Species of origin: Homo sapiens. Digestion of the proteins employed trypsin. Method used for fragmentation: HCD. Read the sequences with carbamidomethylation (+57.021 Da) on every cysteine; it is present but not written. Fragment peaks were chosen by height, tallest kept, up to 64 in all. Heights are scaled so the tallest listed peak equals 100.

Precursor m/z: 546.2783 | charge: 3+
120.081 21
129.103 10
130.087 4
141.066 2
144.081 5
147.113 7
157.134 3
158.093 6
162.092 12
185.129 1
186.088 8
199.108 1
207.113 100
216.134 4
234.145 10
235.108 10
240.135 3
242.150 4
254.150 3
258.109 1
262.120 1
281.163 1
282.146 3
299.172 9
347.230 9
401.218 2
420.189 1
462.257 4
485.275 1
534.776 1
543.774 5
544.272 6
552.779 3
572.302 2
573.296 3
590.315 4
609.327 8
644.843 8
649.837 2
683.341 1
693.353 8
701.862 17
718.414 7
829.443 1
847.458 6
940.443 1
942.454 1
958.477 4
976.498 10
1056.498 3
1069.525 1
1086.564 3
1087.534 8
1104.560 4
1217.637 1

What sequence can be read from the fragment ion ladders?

The precursor has m/z 546.2783 and charge 3+, which gives a neutral mass of 1635.813 Da.

y ions: C-terminus first, starting mass water plus a proton (19.018):
y1 147.113: +128.095 = K
y2 234.145: +87.032 = S
y3 347.230: +113.085 = L/I
y4 462.257: +115.027 = D
y5 590.315: +128.058 = Q
y6 718.414: +128.099 = K
y7 847.458: +129.044 = E
y8 976.498: +129.040 = E
y9 1104.560: +128.062 = Q
y10 1217.637: +113.077 = L/I
From the last y ion to the whole peptide (MH+): 419.18 = an unread stretch

The b ladder begins at 1.007 (a proton) and is read from the N-terminus:
b2 235.108: +234.101 = a mass that would fit A + Y, or F + S, or H + P
b4 420.189: +185.081 = a mass that would fit A + N, or G + Q

Result: [234.101][185.081]LQEEKQDLSK, incomplete where a mass is shown. Mass does not tell L from I, so L stands for either.

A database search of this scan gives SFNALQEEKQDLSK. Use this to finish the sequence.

Gap 234.101 -> SF (234.100)
Gap 185.081 -> NA (185.080)
Whole peptide: calculated 1635.810 Da, measured 1635.813.

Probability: 0.99
Peak labels: a2+ = 207.113, immonium F = 120.081, y12++ = 701.862, y8+ = 976.498, y2+ = 234.145, b2+ = 235.108, y1-H2O+ = 129.103, y3+ = 347.230, internal NAL = 299.172, y10++ = 609.327, y9-NH3+ = 1087.534, y11++ = 644.843, internal NA = 186.088, y12-NH3++ = 693.353, y6+ = 718.414, y1+ = 147.113, y9-NH3++ = 544.272, y7+ = 847.458, internal NA-CO = 158.093, y9-H2O++ = 543.774, y5+ = 590.315, y1-NH3+ = 130.087, y4+ = 462.257, y8-H2O+ = 958.477, y2-H2O+ = 216.134, y9+ = 1104.560, internal LQ = 242.150, y9++ = 552.779, internal AL-CO = 157.134, y5-NH3+ = 573.296, y5-H2O+ = 572.302, y10+ = 1217.637, internal FN = 262.120, b4+ = 420.189, internal AL = 185.129, internal QE = 258.109, internal KQDL = 485.275, y7-H2O+ = 829.443